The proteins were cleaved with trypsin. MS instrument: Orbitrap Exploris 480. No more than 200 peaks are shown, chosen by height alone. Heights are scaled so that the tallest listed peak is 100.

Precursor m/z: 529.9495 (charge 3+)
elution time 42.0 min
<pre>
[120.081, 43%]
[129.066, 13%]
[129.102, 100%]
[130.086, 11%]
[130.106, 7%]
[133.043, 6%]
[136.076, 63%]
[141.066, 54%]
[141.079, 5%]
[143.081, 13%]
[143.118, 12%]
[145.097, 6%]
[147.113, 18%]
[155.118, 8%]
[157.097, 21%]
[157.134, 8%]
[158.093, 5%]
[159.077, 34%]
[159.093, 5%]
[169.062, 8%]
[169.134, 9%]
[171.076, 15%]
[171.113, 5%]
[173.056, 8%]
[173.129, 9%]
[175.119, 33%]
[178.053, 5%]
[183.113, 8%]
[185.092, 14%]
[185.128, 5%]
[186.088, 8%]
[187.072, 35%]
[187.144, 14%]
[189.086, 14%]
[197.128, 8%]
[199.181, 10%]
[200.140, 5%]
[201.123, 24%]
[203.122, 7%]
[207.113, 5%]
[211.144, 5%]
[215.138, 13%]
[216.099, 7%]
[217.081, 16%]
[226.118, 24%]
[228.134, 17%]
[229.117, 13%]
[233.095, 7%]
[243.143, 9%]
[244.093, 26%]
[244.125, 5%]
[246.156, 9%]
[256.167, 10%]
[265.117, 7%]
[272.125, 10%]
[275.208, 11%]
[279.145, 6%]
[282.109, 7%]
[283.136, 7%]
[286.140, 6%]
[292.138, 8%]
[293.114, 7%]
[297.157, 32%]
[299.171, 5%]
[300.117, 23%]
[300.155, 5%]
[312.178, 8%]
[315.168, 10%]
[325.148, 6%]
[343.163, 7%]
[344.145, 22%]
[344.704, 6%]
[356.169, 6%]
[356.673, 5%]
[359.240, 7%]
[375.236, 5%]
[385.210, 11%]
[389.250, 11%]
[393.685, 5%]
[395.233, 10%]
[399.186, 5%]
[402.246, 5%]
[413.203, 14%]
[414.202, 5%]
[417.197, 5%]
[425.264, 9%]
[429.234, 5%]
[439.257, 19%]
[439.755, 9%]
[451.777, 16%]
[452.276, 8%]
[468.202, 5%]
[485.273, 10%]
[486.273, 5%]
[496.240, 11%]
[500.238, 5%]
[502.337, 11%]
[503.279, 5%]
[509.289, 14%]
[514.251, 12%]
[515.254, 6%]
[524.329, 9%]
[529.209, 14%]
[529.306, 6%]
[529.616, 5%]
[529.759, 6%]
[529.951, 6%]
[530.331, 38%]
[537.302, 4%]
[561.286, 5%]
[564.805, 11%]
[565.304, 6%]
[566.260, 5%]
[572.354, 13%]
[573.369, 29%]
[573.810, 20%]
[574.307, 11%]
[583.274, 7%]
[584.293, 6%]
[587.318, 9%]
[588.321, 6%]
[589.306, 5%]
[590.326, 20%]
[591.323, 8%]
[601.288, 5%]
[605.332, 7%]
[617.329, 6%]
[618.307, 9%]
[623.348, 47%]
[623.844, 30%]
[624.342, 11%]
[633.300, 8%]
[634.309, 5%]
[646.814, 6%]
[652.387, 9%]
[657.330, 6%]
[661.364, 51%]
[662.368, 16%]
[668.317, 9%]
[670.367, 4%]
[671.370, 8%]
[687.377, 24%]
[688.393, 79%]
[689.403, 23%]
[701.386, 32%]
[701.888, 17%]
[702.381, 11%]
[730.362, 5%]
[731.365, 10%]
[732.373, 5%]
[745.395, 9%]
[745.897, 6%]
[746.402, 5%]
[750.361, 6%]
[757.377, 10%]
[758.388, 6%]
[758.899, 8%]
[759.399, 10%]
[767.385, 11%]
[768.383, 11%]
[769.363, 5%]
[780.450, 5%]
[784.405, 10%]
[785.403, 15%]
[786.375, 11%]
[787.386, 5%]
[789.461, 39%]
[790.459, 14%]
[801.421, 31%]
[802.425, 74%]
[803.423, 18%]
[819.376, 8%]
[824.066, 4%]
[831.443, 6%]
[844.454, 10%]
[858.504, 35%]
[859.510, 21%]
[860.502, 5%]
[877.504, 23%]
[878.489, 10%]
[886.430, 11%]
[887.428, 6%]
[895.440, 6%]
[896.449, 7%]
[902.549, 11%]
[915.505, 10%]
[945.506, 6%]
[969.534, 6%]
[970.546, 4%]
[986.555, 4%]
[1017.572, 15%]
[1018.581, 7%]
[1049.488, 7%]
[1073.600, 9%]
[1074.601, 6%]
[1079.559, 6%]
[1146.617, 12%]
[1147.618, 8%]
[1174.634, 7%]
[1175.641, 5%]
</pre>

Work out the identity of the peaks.
175.119  y1 +R
375.236  y3 +LS
590.326  y5 +SQ
661.364  y6 +A
789.461  y7 +K
395.233  y7(2+)
902.549  y8 +I
451.777  y8(2+)
1017.572  y9 +D
509.289  y9(2+)
1146.617  y10 +E
573.810  y10(2+)
623.348  y11(2+) +V
701.386  y13(2+) +GV
758.899  y14(2+) +D
187.072  b2 +AD
244.093  b3 +G
343.163  b4 +V
158.093  y1-NH3
243.143  y4-H2O(2+)
564.805  y10-H2O(2+)
169.062  b2-H2O
325.148  b4-H2O
159.077  a2
216.099  a3
315.168  a4
529.951  precursor(3+)
256.167  int(GVV)
272.125  int(DGV)
344.145  int(VED)
385.210  int(GVVE)
452.276  y8(2+) M+1
565.304  y10-H2O(2+) M+1
574.307  y10(2+) M+1
623.844  y11(2+) M+1
624.342  y11(2+) M+2
662.368  y6 M+1
701.888  y13(2+) M+1
759.399  y14(2+) M+1
790.459  y7 M+1
1018.581  y9 M+1
1147.618  y10 M+1

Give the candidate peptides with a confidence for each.
ADGVVEDIKASQLSR
Certainty: 0.99

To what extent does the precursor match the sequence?
Error +0.2 ppm vs. calculated m/z 529.9494.

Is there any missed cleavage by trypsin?
The number of missed sites is 1: after K9.